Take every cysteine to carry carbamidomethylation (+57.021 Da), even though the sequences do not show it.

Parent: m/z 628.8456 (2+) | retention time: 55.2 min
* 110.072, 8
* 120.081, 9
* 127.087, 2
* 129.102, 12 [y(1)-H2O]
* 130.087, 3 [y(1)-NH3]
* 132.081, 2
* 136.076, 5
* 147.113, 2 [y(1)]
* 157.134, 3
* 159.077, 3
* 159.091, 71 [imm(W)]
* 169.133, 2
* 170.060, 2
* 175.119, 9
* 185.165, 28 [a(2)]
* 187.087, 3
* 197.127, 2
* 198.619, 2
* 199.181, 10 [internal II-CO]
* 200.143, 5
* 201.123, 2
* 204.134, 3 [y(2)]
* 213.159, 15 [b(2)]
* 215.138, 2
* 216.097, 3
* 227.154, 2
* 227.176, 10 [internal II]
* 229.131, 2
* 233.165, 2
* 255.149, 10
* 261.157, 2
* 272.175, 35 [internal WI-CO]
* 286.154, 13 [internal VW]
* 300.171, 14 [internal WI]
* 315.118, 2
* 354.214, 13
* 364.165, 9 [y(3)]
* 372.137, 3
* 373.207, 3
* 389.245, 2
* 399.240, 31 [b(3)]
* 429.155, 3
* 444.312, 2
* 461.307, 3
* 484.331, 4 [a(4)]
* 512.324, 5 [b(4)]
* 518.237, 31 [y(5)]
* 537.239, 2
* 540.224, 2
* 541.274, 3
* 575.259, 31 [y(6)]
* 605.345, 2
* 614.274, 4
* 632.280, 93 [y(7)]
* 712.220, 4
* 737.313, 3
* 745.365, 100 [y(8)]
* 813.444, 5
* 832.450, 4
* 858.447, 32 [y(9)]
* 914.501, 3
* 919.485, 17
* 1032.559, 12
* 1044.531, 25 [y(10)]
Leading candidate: IVWIIGGPGCGK - near certain, 99%
Bond coverage: 9 of 11; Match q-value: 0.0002; Protein's organism: Apis mellifera

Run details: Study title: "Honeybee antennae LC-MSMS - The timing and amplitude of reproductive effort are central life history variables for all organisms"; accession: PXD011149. Sample organism: Apis mellifera. The proteins had been digested by trypsin. Run on Q Exactive.